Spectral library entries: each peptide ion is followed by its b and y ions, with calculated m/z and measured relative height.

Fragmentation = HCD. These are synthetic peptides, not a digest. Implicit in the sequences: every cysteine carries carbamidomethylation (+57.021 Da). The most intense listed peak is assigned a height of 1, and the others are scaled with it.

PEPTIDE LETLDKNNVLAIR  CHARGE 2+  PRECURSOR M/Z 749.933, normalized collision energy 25
(175.119,0.197) "y1"
(243.134,0.179) "b2"
(288.203,0.055) "y2"
(344.182,0.221) "b3"
(359.240,0.156) "y3"
(457.266,0.014) "b4"
(464.290,0.071) "y8++"
(472.324,0.135) "y4"
(514.275,0.023) "b9++"
(521.804,0.072) "y9++"
(571.393,0.044) "y5"
(572.293,0.145) "b5"
(578.346,0.135) "y10++"
(606.335,0.013) "b11++"
(628.870,1.000) "y11++"
(685.436,0.128) "y6"
(693.391,0.175) "y12++"
(700.388,0.062) "b6"
(799.478,0.355) "y7"
(814.430,0.036) "b7"
(927.573,0.279) "y8"
(928.473,0.016) "b8"
(1027.542,0.053) "b9"
(1042.600,0.319) "y9"
(1140.626,0.052) "b10"
(1155.684,0.084) "y10"
(1211.663,0.034) "b11"
(1256.732,0.112) "y11"
(1324.747,0.058) "b12"

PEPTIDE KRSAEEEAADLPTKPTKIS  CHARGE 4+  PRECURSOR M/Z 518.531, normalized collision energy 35
(106.050,0.221) "y1"
(219.134,0.158) "y2"
(273.168,0.091) "y5++"
(286.661,0.084) "b5++"
(347.229,0.114) "y3"
(351.182,0.152) "b6++"
(415.704,0.265) "b7++"
(436.266,0.506) "y8++"
(443.272,0.061) "b4"
(451.222,0.354) "b8++"
(486.741,0.121) "b9++"
(492.808,0.322) "y9++"
(544.254,1.000) "b10++"
(545.329,0.603) "y5"
(550.322,0.118) "y10++"
(572.315,0.245) "b5"
(585.840,0.230) "y11++"
(600.796,0.273) "b11++"
(618.330,0.046) "b17+++"
(621.359,0.210) "y12++"
(673.424,0.087) "y6"
(685.880,0.071) "y13++"
(701.358,0.213) "b6"
(774.472,0.102) "y7"
(830.400,0.175) "b7"
(871.525,0.406) "y8"
(901.437,0.071) "b8"
(1087.501,0.210) "b10"
(1099.636,0.033) "y10"
(1200.585,0.061) "b11"

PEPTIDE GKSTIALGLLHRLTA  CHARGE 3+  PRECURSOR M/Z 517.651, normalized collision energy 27
(186.124,0.329) "b2"
(191.103,0.027) "y2"
(273.156,0.041) "b3"
(299.177,0.077) "y5++"
(355.719,0.077) "y6++"
(374.203,0.017) "b4"
(440.772,0.072) "y8++"
(460.288,0.068) "y4"
(487.287,0.025) "b5"
(497.314,0.052) "y9++"
(532.832,0.135) "y10++"
(558.325,0.049) "b6"
(589.374,0.125) "y11++"
(597.347,0.261) "y5"
(624.383,0.031) "b12++"
(639.898,0.161) "y12++"
(671.409,0.041) "b7"
(683.414,1.000) "y13++"
(710.431,0.156) "y6"
(728.430,0.074) "b8"
(823.515,0.058) "y7"
(841.514,0.077) "b9"
(880.536,0.172) "y8"
(993.620,0.029) "y9"
(1064.657,0.026) "y10"

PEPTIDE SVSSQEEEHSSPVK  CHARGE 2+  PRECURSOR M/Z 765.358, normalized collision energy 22
(147.113,0.047) "y1"
(187.108,0.069) "b2"
(343.234,0.130) "y3"
(430.266,0.055) "y4"
(517.298,0.119) "y5"
(628.791,0.253) "y11++"
(654.357,0.056) "y6"
(672.307,1.000) "y12++"
(783.400,0.052) "y7"
(912.442,0.171) "y8"
(1013.417,0.057) "b9"
(1041.485,0.203) "y9"
(1100.449,0.058) "b10"
(1169.543,0.045) "y10"
(1187.481,0.136) "b11"
(1256.575,0.045) "y11"
(1343.607,0.185) "y12"
(1383.602,0.147) "b13"

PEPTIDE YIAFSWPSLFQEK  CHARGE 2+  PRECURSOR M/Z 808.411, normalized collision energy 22
(276.155,0.037) "y2"
(277.155,0.301) "b2"
(348.192,0.389) "b3"
(495.260,0.127) "b4"
(582.292,0.146) "b5"
(634.819,0.042) "y10++"
(670.338,0.075) "y11++"
(768.372,0.270) "b6"
(848.451,1.000) "y7"
(1034.531,0.379) "y8"
(1121.563,0.388) "y9"
(1268.631,0.290) "y10"
(1339.668,0.345) "y11"
(1340.667,0.143) "b11"